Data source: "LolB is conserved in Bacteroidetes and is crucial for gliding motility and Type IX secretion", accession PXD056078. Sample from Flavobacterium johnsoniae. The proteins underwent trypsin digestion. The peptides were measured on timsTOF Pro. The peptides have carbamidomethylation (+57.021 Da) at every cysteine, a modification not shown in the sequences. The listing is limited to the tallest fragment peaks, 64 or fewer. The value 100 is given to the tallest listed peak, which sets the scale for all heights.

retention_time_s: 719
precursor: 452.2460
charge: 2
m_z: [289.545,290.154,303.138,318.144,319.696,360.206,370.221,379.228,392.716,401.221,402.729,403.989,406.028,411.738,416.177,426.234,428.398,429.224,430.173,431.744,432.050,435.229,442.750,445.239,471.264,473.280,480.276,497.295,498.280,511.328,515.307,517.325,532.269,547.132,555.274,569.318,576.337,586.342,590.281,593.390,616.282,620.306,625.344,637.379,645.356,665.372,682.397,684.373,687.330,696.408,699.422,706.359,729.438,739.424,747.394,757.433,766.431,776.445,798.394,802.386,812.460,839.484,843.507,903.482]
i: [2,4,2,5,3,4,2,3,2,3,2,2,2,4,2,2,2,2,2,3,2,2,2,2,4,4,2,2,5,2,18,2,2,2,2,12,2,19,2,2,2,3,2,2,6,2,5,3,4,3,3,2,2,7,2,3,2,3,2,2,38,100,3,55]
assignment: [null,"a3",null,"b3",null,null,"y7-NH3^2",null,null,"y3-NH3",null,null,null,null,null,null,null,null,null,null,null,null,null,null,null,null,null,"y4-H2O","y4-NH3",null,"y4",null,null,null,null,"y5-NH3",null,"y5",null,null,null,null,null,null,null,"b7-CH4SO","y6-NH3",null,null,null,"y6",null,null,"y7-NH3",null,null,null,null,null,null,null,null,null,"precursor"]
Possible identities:
#1 M(ox)GIAPSRR [90%]
Chemical formula: C36H66N14O11S; Matched intensity: 35%; Backbone bonds with an ion: 3 of 7; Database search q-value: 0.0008; Protein: Small ribosomal subunit protein uS4 (rpsD, A5FN16); Residues: 102-109; Species: Flavobacterium johnsoniae; Neutral mass: 902.477 Da